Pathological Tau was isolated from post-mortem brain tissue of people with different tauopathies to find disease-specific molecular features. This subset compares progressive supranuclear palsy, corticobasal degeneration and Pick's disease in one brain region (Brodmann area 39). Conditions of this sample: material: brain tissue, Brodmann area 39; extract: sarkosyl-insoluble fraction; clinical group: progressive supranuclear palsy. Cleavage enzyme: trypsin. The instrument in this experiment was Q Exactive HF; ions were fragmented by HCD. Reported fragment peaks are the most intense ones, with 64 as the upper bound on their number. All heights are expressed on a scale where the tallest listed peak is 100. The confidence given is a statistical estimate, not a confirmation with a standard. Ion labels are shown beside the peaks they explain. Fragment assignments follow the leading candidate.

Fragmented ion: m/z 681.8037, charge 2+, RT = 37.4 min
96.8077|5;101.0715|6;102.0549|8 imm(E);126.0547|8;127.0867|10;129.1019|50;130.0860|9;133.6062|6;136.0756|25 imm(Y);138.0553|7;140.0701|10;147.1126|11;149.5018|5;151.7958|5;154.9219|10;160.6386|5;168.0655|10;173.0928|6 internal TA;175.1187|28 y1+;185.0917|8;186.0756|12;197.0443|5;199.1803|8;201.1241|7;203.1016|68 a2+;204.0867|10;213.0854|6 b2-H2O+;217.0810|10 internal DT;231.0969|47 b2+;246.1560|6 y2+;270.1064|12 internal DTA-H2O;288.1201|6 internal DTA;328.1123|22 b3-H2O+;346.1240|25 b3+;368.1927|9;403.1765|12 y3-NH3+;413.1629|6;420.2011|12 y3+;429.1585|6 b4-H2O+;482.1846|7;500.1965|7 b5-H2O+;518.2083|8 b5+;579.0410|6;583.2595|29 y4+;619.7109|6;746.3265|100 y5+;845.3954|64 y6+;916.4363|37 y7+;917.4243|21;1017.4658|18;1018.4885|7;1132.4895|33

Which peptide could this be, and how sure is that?
TEDTAVYYC[+71.0371]AR (90%)

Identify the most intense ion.
m/z 746.3265 is labelled y5+, which refers to the last 5 residues (YYCAR), charge 1+.

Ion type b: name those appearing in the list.
b2, b3 and b5.

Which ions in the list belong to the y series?
y1, y2, y3, y4, y5, y6 and y7.

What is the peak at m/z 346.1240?
m/z: 346.1240 | Ion: b3+ | Description: the first 3 residues (TED), charge 1+